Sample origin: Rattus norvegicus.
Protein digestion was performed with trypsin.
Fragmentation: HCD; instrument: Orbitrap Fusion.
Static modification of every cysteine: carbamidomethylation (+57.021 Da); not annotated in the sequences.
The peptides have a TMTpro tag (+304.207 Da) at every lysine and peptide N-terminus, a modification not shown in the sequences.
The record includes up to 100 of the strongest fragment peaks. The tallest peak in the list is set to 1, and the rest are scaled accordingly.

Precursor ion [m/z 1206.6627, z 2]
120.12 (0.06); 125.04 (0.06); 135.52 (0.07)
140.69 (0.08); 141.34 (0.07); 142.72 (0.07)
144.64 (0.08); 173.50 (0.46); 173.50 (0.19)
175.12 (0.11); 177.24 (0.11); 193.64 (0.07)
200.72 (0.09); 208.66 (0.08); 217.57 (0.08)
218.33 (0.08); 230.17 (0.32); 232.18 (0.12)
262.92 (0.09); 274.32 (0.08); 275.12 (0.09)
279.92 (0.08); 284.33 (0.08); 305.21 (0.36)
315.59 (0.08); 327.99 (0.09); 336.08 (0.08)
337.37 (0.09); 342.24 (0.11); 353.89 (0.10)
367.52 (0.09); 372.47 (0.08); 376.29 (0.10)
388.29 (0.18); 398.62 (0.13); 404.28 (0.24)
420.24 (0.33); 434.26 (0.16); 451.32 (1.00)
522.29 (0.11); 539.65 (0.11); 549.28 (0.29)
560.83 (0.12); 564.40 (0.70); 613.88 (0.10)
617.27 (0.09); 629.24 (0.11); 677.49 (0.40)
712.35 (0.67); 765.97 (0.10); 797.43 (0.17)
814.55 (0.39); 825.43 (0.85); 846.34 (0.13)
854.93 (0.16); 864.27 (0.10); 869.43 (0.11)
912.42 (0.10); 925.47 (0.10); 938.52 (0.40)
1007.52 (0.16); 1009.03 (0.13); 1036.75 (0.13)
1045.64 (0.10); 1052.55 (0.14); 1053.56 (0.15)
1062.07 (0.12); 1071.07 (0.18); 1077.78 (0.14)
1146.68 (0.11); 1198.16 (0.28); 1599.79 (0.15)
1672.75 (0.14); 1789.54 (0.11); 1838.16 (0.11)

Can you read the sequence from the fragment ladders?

Precursor m/z = 1206.6627, charge = 2+, neutral mass = 2411.311 Da.

y series, reading in from the C-terminus, initial value water plus a proton (19.018):
y1 451.32: +432.30 = K(+304.21)
y2 564.40: +113.08 = L/I
y3 677.49: +113.09 = L/I
y4 814.55: +137.06 = H
MH+ exceeds the last y ion by 1597.77, corresponding to a gap, not read here

Take a proton (1.007) as the start and read the b series from the N-terminus:
b1 420.24: +419.23 = D with the terminal +304.21
b2 549.28: +129.04 = E
b3 712.35: +163.07 = Y
b4 825.43: +113.08 = L/I
b5 938.52: +113.09 = L/I
b6 1052.55: +114.03 = N

Between the cleavages of b 1052.55 and y 814.55, by the precursor mass: 546.23 = a gap, not read here

Together the steps give DEYLLN<gap 546.23>HLLK, with each open stretch written as its mass. Read L as L or I.

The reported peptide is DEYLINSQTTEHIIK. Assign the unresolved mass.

- SQTTE: calculated 546.229, observed 546.23
Its calculated mass is 2411.319 Da, and the precursor gives 2411.311.

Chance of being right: 0.99
Fragment assignments:
- 305.21: intact tag
- 420.24: b1
- 451.32: y1
- 549.28: b2
- 564.40: y2
- 677.49: y3
- 712.35: b3
- 797.43: a4
- 814.55: y4
- 825.43: b4
- 938.52: b5
- 1052.55: b6
- 1053.56: b6 13C
- 1198.16: parent-17^2